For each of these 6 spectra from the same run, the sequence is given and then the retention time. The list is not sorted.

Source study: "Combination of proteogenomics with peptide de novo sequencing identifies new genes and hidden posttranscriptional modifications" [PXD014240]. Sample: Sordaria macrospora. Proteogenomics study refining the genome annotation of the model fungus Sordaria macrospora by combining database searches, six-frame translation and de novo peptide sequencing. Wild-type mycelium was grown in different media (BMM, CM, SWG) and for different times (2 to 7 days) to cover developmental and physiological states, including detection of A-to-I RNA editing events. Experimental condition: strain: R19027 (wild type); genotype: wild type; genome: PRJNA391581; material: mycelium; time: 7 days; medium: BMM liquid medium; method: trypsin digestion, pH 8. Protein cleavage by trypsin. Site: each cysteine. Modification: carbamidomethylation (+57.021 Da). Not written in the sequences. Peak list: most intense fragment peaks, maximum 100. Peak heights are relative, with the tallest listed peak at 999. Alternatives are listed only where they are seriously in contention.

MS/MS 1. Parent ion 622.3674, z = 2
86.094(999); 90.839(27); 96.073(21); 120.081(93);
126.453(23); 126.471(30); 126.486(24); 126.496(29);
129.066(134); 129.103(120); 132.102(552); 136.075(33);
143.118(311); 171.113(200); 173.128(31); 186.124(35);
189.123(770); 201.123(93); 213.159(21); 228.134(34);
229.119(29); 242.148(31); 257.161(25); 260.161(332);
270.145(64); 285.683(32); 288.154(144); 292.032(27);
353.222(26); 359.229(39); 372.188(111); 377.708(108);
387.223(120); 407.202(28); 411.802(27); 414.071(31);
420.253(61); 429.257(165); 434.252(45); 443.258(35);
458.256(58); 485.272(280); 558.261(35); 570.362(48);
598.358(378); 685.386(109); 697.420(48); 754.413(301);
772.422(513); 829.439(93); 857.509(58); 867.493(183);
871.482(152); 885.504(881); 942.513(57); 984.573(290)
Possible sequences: {"AGKDLISSLVAGL": 0.99}
Fragment ions:
* 86.094 = imm. L/I
* 129.066 = b2
* 132.102 = y1
* 171.113 = y2-H2O
* 173.128 = int(IS-CO)
* 186.124 = int(GK)
* 189.123 = y2
* 201.123 = int(IS)
* 213.159 = int(LV)
* 228.134 = int(VAG)
* 229.119 = int(DL)
* 242.148 = y3-H2O
* 257.161 = b3
* 260.161 = y3
* 270.145 = int(ISS-H2O)
* 288.154 = int(ISS)
* 359.229 = y4
* 372.188 = b4
* 377.708 = b8-H2O++
* 387.223 = int(SSLV)
* 434.252 = b9-H2O++
* 443.258 = b9++
* 485.272 = b5
* 570.362 = a6
* 598.358 = b6
* 685.386 = b7
* 754.413 = b8-H2O
* 772.422 = b8
* 857.509 = a9
* 867.493 = b9-H2O
* 885.504 = b9
* 984.573 = b10
Eluted at 86.6 min

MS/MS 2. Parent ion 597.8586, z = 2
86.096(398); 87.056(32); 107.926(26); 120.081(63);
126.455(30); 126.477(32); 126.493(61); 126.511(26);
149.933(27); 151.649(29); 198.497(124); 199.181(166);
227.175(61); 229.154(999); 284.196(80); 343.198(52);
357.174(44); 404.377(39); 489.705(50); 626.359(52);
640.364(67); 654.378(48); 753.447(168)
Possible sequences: {"ILGLEGAVVNPL": 0.99}
Fragment ions:
* 86.096 = imm. L/I
* 87.056 = imm. N
* 199.181 = a2
* 227.175 = b2
* 229.154 = y2
* 284.196 = b3
* 343.198 = y3
* 357.174 = int(GLEG)
* 654.378 = b7
* 753.447 = b8
Eluted at 92.1 min

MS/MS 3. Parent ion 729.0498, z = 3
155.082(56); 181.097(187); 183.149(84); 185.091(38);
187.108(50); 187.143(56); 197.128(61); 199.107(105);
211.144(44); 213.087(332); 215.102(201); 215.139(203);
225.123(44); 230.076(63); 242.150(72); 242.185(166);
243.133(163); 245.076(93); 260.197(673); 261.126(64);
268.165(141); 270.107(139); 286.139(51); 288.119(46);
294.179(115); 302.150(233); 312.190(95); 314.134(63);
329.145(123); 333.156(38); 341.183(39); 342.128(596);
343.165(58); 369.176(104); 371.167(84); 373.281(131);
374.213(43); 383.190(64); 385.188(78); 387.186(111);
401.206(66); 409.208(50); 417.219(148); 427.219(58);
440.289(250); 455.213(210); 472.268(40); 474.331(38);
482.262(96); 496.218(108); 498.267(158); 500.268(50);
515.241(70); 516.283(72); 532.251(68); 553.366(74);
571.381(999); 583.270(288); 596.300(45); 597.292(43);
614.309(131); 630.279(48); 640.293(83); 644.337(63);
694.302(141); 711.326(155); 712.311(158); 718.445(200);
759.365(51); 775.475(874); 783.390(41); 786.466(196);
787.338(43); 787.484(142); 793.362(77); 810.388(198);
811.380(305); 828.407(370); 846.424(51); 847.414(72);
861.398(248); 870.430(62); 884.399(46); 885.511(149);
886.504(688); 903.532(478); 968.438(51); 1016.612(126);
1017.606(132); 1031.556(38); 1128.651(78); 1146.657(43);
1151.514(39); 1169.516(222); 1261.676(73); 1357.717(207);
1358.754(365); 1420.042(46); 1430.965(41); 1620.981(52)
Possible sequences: {"VDATLNDVPDEIQGFPTIKL": 0.99}
Fragment ions:
* 181.097 = int(PT-H2O)
* 185.091 = int(PD-CO)
* 187.108 = a2
* 187.143 = y3++
* 197.128 = int(VP)
* 199.107 = int(PT)
* 213.087 = int(PD)
* 215.102 = b2
* 215.139 = int(TL)
* 225.123 = int(EI-H2O)
* 230.076 = int(ND)
* 242.150 = int(IQ)
* 242.185 = y2-H2O
* 243.133 = int(EI)
* 245.076 = int(DE)
* 260.197 = y2
* 270.107 = int(DAT-H2O)
* 286.139 = b3
* 288.119 = int(DAT)
* 294.179 = int(PTI-H2O)
* 302.150 = int(GFP)
* 312.190 = int(PTI)
* 329.145 = int(NDV)
* 333.156 = int(QGF)
* 342.128 = int(PDE)
* 369.176 = b4-H2O
* 373.281 = y3
* 387.186 = b4
* 401.206 = int(DATL)
* 440.289 = int(PTIK)
* 455.213 = int(PDEI)
* 474.331 = y4
* 482.262 = b5-H2O
* 500.268 = b5
* 553.366 = y5-H2O
* 571.381 = y5
* 583.270 = int(PDEIQ)
* 596.300 = b6-H2O
* 597.292 = b6-NH3
* 614.309 = b6
* 640.293 = int(PDEIQG)
* 711.326 = b7-H2O
* 712.311 = b7-NH3
* 718.445 = y6
* 775.475 = y7
* 810.388 = b8-H2O
* 811.380 = b8-NH3
* 828.407 = b8
* 885.511 = y8-H2O
* 886.504 = y8-NH3
* 903.532 = y8
* 1016.612 = y9
* 1128.651 = y10-NH3
* 1151.514 = b11-H2O
* 1169.516 = b11
* 1357.717 = y12
Eluted at 92.3 min

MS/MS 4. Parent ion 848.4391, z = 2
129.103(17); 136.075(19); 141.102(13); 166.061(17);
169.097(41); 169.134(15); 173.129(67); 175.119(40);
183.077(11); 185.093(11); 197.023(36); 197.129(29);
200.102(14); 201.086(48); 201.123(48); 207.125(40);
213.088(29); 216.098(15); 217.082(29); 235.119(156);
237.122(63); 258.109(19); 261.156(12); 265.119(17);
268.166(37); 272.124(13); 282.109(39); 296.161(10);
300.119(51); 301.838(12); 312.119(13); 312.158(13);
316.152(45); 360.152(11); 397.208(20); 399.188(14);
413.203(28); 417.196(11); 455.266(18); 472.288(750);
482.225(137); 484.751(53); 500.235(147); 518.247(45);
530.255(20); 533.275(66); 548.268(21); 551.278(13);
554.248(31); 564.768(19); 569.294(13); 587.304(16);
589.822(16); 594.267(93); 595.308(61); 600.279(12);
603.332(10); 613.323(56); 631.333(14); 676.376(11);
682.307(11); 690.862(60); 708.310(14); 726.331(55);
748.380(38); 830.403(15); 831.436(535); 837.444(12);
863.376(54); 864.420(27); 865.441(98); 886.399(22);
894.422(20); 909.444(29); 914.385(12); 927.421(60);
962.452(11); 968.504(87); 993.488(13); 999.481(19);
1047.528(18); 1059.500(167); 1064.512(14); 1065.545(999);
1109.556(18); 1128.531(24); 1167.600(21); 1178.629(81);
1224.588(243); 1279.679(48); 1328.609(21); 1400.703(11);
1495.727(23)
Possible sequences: {"SIDTTLPHPFDPLSR": 0.99}
Fragment ions:
* 173.129 = a2
* 175.119 = y1
* 185.093 = int(DP-CO)
* 201.123 = b2
* 207.125 = int(PH-CO)
* 213.088 = int(DP)
* 217.082 = int(DT)
* 235.119 = int(PH)
* 316.152 = b3
* 360.152 = int(PFD)
* 399.188 = b4-H2O
* 413.203 = int(DPLS)
* 417.196 = b4
* 455.266 = y4-NH3
* 472.288 = y4
* 484.751 = y8++
* 500.235 = b5-H2O
* 518.247 = b5
* 533.275 = y9++
* 569.294 = y5-H2O
* 587.304 = y5
* 589.822 = y10++
* 594.267 = int(PHPFD)
* 603.332 = a6
* 613.323 = b6-H2O
* 631.333 = b6
* 690.862 = y12++
* 748.380 = y13++
* 831.436 = y7
* 837.444 = a8
* 865.441 = b8
* 968.504 = y8
* 1047.528 = y9-H2O
* 1065.545 = y9
* 1109.556 = b10
* 1178.629 = y10
* 1224.588 = b11
* 1279.679 = y11
* 1495.727 = y13
Eluted at 61.1 min

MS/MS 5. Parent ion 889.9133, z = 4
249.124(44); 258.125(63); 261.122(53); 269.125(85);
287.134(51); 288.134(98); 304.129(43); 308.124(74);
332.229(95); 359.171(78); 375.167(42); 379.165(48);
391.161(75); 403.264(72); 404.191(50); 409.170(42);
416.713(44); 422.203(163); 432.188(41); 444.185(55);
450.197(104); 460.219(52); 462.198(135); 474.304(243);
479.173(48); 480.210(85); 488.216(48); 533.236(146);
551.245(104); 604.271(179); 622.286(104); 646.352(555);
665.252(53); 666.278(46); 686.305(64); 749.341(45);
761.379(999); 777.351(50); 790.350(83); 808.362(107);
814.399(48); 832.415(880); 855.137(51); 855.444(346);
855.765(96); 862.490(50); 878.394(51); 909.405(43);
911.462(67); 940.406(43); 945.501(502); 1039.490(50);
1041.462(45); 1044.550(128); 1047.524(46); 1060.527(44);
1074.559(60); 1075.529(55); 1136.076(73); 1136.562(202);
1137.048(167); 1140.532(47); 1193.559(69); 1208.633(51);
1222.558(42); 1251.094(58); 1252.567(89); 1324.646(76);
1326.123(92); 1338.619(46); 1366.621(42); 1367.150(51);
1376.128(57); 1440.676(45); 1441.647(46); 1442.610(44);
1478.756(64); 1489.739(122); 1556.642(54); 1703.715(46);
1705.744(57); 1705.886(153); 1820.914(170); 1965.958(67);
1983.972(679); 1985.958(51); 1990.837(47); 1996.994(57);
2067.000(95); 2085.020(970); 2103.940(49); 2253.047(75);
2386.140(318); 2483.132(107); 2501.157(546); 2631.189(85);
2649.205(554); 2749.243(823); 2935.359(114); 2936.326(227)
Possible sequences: {"AASGYTAWTFDDWTYDNLRDYVLAN(deam)GDAAGKK": 0.99}
Fragment ions:
* 249.124 = int(TF)
* 258.125 = int(AW)
* 269.125 = b4-H2O
* 287.134 = b4
* 288.134 = int(WT)
* 308.124 = int(SGY)
* 332.229 = y3
* 359.171 = int(TAW)
* 403.264 = y4
* 409.170 = int(SGYT)
* 416.713 = y9++
* 422.203 = a5
* 432.188 = b5-H2O
* 450.197 = b5
* 460.219 = int(TAWT)
* 474.304 = y5
* 479.173 = int(TFDD)
* 533.236 = b6-H2O
* 551.245 = b6
* 604.271 = b7-H2O
* 622.286 = b7
* 646.352 = y7
* 761.379 = y8
* 790.350 = b8-H2O
* 808.362 = b8
* 814.399 = y9-H2O
* 832.415 = y9
* 909.405 = b9
* 945.501 = y10
* 1193.559 = y21++
* 1251.094 = y22++
* 1366.621 = y24-NH3++
* 1478.756 = y14
* 1705.744 = b31++
* 1705.886 = y16
* 1820.914 = y17
* 1965.958 = y18-H2O
* 1983.972 = y18
* 2067.000 = y19-H2O
* 2085.020 = y19
* 2386.140 = y21
* 2483.132 = y22-H2O
* 2501.157 = y22
* 2631.189 = y23-NH3
* 2749.243 = y24
* 2935.359 = y25
Eluted at 84.2 min

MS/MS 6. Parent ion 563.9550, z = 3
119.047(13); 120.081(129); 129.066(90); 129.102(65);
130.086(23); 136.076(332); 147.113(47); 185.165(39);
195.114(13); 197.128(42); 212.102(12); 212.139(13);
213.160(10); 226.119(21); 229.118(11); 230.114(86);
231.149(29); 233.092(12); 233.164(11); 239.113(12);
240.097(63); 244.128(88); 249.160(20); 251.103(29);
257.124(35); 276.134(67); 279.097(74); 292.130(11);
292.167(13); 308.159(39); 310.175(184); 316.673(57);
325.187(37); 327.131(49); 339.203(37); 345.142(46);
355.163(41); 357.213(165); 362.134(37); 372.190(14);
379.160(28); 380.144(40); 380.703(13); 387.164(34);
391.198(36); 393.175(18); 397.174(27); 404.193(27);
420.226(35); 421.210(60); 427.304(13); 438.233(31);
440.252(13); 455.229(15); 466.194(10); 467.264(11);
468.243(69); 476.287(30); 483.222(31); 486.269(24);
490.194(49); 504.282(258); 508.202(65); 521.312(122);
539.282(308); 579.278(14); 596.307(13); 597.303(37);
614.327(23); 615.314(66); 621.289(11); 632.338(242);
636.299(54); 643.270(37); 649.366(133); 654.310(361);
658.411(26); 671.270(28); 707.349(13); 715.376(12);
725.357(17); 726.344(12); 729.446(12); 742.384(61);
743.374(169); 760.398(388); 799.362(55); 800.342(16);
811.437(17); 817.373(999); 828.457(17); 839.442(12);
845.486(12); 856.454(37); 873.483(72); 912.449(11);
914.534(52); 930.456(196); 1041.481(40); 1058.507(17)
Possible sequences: {"KDIFQQIYDTQYK": 0.99}
Fragment ions:
* 120.081 = imm. F
* 129.102 = y1-H2O
* 130.086 = y1-NH3
* 136.076 = imm. Y
* 147.113 = y1
* 212.102 = int(TQ-H2O)
* 226.119 = b2-H2O
* 229.118 = int(DI)
* 230.114 = int(TQ)
* 244.128 = b2
* 251.103 = int(YD-CO)
* 257.124 = int(QQ)
* 276.134 = int(FQ)
* 279.097 = int(YD)
* 292.130 = int(QY)
* 292.167 = y2-H2O
* 308.159 = b5-NH3++
* 310.175 = y2
* 316.673 = b5++
* 327.131 = int(DTQ-H2O)
* 339.203 = b3-H2O
* 345.142 = int(DTQ)
* 357.213 = b3
* 362.134 = int(YDT-H2O)
* 372.190 = b6-NH3++
* 380.144 = int(YDT)
* 380.703 = b6++
* 393.175 = int(TQY)
* 404.193 = int(FQQ)
* 420.226 = y3-H2O
* 421.210 = y3-NH3
* 438.233 = y3
* 476.287 = a4
* 486.269 = b4-H2O
* 504.282 = b4
* 508.202 = int(YDTQ)
* 539.282 = y4
* 614.327 = b5-H2O
* 615.314 = b5-NH3
* 632.338 = b5
* 636.299 = y5-H2O
* 654.310 = y5
* 742.384 = b6-H2O
* 743.374 = b6-NH3
* 760.398 = b6
* 799.362 = y6-H2O
* 800.342 = y6-NH3
* 817.373 = y6
* 845.486 = a7
* 856.454 = b7-NH3
* 873.483 = b7
* 912.449 = y7-H2O
* 930.456 = y7
* 1041.481 = y8-NH3
* 1058.507 = y8
Eluted at 52.9 min